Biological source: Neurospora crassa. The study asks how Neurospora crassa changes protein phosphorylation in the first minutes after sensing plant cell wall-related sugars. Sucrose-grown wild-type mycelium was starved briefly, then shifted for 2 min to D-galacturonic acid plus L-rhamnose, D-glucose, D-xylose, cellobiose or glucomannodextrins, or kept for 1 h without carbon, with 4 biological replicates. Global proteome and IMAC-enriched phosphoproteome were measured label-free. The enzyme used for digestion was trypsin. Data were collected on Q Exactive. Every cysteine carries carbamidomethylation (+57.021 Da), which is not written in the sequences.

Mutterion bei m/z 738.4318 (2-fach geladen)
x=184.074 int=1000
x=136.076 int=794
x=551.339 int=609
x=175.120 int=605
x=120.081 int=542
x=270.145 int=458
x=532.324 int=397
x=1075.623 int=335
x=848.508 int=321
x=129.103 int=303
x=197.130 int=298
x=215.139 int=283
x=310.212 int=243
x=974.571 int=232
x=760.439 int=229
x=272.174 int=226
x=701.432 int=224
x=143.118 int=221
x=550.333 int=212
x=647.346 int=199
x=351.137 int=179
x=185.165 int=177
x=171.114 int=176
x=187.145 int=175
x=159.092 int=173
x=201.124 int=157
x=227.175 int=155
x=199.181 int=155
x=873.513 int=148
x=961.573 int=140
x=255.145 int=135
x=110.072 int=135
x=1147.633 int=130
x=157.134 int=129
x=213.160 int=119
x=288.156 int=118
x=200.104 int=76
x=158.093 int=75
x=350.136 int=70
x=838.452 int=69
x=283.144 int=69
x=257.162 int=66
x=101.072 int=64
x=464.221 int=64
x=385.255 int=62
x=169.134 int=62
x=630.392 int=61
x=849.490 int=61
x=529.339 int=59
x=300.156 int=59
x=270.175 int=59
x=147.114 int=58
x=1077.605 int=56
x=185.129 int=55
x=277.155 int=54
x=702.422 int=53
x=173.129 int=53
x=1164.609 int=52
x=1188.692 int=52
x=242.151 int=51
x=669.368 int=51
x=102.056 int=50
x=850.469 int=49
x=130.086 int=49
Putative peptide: SSLLTTLLDFLPR (90%)
Calculated mass: 1474.8395 Da
Precursor mass error: +6.4 ppm
Share of listed intensity explained: 32%
Bond coverage: 10 of 12
Species: Neurospora crassa
Residues whose order the peaks leave open: S1-L3
Ions assigned: {"120.081": "Imm-F", "158.093": "y_1-NH3", "175.120": "y_1", "255.145": "y_2-NH3", "270.145": "b_3-H2O", "272.174": "y_2", "288.156": "b_3", "385.255": "y_3", "532.324": "y_4", "647.346": "y_5", "760.439": "y_6", "873.513": "y_7", "974.571": "y_8", "1075.623": "y_9", "1188.692": "y_10"}